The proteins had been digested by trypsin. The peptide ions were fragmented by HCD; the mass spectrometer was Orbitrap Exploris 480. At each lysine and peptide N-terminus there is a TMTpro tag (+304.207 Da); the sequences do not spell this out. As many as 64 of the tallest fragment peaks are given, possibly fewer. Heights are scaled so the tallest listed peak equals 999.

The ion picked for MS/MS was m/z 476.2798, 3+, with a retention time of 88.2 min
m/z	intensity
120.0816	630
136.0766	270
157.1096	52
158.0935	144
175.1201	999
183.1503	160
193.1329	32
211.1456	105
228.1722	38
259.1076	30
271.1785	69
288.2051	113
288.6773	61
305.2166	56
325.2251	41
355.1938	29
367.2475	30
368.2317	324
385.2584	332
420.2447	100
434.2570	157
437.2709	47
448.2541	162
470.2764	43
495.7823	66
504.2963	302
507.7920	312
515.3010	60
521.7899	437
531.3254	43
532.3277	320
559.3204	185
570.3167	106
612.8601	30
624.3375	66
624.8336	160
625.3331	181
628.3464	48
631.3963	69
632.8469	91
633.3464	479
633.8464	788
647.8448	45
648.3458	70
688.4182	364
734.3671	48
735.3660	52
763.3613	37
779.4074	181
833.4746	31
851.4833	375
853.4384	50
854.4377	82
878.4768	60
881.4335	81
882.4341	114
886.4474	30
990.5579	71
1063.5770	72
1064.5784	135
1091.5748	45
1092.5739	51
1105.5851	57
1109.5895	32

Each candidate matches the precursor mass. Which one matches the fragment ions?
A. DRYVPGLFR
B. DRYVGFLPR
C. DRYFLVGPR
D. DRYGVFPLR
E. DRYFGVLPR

It's D: DRYGVFPLR.

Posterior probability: 99%
Ion assignments: 175.1201 [y1+], 288.2051 [y2+], 385.2584 [y3+], 193.1329 [y3++], 532.3277 [y4+], 631.3963 [y5+], 688.4182 [y6+], 851.4833 [y7+], 504.2963 [y8++], 420.2447 [b1+], 288.6773 [b2++], 448.2541 [b5++], 521.7899 [b6++], 570.3167 [b7++], 157.1096 [y1-H2O+], 158.0935 [y1-NH3+], 271.1785 [y2-NH3+], 367.2475 [y3-H2O+], 368.2317 [y3-NH3+], 515.3010 [y4-NH3+], 990.5579 [y8-NH3+], 495.7823 [y8-NH3++], 559.3204 [b2-NH3+], 779.4074 [b4-NH3+], 878.4768 [b5-NH3+], 470.2764 [p-H2O+++], 183.1503 [internal PL-CO], 211.1456 [internal PL], 120.0816 [imm(F)], 136.0766 [imm(Y)], 305.2166 [cleaved tag]